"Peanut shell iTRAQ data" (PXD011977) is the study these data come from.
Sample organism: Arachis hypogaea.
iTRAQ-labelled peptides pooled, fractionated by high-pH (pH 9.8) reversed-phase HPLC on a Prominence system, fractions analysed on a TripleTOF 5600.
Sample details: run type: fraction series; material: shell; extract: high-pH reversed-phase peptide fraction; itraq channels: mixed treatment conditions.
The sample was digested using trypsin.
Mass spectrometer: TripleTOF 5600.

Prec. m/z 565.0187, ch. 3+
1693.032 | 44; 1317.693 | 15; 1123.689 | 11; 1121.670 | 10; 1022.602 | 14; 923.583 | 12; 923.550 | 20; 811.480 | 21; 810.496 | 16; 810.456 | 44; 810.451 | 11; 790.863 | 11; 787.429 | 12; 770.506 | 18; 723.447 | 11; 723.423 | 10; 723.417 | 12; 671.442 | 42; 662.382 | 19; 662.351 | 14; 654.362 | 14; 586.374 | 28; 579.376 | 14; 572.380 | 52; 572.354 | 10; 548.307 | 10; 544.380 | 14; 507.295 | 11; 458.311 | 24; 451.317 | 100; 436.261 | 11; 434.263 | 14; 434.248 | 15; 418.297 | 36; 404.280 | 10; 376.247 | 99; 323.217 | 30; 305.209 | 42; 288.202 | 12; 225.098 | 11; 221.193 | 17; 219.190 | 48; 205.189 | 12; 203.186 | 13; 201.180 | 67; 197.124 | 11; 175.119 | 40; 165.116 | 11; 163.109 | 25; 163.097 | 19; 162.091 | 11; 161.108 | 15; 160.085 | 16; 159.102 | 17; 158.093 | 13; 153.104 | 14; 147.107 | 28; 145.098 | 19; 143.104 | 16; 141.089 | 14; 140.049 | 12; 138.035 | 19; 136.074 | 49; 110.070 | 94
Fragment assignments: 175.119 = y(1), 288.202 = y(2), 458.311 = y(4), 586.374 = y(5), 723.423 = y(6), 810.456 = y(7), 923.550 = y(8), 1022.602 = y(9), 1121.670 = y(10), 376.247 = b(1), 572.380 = b(3), 671.442 = b(4), 770.506 = b(5), 158.093 = y(1)-NH3, 544.380 = a(3), 1693.032 = precursor, 110.070 = imm H
First choice: [+304.2054]-APVVVISHQAVLR, probability 0.99
Calculated mass: 1692.0353 Da
Precursor error: -0.6 ppm
Bond coverage: 10 of 12
Measured neutral mass: 1692.034 Da
Residues whose order the peaks leave open: P2-V3, A10-V11